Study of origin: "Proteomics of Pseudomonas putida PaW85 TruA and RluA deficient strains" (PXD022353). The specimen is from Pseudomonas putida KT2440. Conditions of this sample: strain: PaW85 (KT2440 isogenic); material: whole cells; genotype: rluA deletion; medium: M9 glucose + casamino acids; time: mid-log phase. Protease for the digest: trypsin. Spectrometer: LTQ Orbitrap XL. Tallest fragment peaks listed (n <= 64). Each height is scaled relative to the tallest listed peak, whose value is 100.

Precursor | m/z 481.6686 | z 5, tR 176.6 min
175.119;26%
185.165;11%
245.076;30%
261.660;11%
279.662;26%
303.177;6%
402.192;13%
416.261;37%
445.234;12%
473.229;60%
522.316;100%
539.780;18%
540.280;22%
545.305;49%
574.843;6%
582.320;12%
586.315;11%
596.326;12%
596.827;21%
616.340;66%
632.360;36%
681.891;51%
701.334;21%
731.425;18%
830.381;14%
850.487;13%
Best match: MRNALDEIVVDGIKTNIPLHR 99%
Theoretical neutral mass: 2403.3056 Da; Mass error: +0.4 ppm; Matched intensity: 60%; Cleavages seen: 12 of 20; Protein match: Biotin carboxylase (accC, Q88QD6); Location: 405-425; Measured neutral mass: 2403.307 Da
Ions assigned:
y1 +R	175.119
y4 +PLH	522.316
y4^2	261.660
y7 +TNI	850.487
y10^2 +GIK	574.843
y11^2 +D	632.360
y12^2 +V	681.891
y13^2 +V	731.425
b3 +MRN	402.192
b4 +A	473.229
b5 +L	586.315
b6 +D	701.334
b7 +E	830.381
a4	445.234
internal-DE	245.076